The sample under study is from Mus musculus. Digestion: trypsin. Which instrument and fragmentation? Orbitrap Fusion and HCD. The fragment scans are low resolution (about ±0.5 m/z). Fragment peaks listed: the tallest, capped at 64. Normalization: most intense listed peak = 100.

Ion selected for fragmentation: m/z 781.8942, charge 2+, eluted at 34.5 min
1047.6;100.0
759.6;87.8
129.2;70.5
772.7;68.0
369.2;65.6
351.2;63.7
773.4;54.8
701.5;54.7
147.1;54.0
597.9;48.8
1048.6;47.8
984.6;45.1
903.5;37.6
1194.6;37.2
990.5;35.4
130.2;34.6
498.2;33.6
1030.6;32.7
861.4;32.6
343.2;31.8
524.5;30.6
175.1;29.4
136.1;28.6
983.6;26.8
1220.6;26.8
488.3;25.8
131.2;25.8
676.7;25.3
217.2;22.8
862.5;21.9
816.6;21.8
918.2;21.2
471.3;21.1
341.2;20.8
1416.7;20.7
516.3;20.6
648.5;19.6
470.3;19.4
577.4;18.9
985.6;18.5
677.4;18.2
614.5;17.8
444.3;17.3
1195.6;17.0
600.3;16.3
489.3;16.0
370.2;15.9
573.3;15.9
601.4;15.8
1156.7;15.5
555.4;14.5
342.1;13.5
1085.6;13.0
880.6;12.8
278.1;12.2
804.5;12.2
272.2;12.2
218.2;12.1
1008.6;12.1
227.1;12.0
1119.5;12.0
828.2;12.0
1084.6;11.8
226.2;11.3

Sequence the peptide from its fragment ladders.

Neutral precursor mass: 1561.774 Da, from m/z 781.8942 at charge 2+.

y ladder as read from the C-terminus, with water plus a proton (19.018) as the base:
y1 147.1: +128.1 = K/Q
y3 343.2: +196.1 = a mass that would fit P + V
y4 444.3: +101.1 = T
y5 600.3: +156.0 = R
y6 701.5: +101.2 = T
y7 816.6: +115.1 = D
y8 903.5: +86.9 = S
y9 990.5: +87.0 = S
y10 1047.6: +57.1 = G
y11 1194.6: +147.0 = F
Last y -> MH+ (whole peptide): 368.2 = an open gap

b series read N-terminus first; origin at a proton (1.007):
b 369.2: +368.2 = an open gap
b 516.3: +147.1 = F
b 573.3: +57.0 = G
b 1119.5: +546.2 = an open gap
b 1220.6: +101.1 = T
b 1416.7: +196.1 = a mass that would fit P + V
Whole peptide (MH+, less water) minus the last b ion: 128.1 = K/Q

What the steps support is <368.2>FGSSDTRT<196.1>(K/Q); they leave the rest open.

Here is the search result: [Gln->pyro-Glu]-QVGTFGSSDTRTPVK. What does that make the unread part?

368.2 = [Gln->pyro-Glu]-QVGT (calculated 368.170)
196.1 = PV (calculated 196.121)
Whole peptide: calculated 1561.774 Da, measured 1561.774.

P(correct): 0.99
Peak identities: 129.2 y_1-H2O, 147.1 y_1, 341.2 a_4, 343.2 y_3, 351.2 b_4-H2O, 369.2 b_4, 370.2 b_4 isotope, 444.3 y_4, 488.3 a_5, 498.2 b_5-H2O, 516.3 b_5, 524.5 y_10++, 555.4 b_6-H2O, 573.3 b_6, 597.9 y_11++, 600.3 y_5, 648.5 y_12++, 701.5 y_6, 772.7 precursor-H2O++, 816.6 y_7, 903.5 y_8, 990.5 y_9, 1030.6 y_10-NH3, 1047.6 y_10, 1048.6 y_10 isotope, 1119.5 b_11, 1194.6 y_11, 1195.6 y_11 isotope, 1220.6 b_12, 1416.7 b_14